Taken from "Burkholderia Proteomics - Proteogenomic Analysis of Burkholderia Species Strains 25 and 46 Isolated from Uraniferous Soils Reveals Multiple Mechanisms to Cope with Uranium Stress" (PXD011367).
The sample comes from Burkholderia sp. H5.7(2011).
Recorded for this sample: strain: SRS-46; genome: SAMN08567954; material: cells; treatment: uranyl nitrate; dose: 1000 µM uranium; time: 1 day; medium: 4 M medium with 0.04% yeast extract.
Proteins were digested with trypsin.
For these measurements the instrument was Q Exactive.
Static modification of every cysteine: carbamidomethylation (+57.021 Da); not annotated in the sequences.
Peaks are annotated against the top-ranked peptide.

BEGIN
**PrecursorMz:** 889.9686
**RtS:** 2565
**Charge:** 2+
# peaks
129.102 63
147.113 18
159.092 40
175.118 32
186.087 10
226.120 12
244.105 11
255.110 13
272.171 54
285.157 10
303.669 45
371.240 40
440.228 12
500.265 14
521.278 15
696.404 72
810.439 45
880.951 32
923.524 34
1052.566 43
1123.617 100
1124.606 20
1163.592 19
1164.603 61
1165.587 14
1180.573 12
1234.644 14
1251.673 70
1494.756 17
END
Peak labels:
175.118 y1 +R
272.171 y2 +P
371.240 y3 +V
696.404 y6 +PEV
810.439 y7 +N
923.524 y8 +L
1052.566 y9 +E
1123.617 y10 +A
1251.673 y11 +Q
1494.756 y13 +GW
285.157 b3 +VGQ
1180.573 b11
1234.644 y11-NH3
129.102 a2
880.951 prec-H2O²⁺
186.087 GQ internal
244.105 GW internal
159.092 W immonium
Assignment: VGQGWQAELNPEVVPR - firm, 99%
Modified residues: none; Chemical formula: C79H123N23O24; Error: +6.5 ppm; Cleavages seen: 11 of 15; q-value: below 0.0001; Neutral mass: 1777.923 Da; Order not fixed by the main ion series: V1-Q3, G4-W5, E12-V13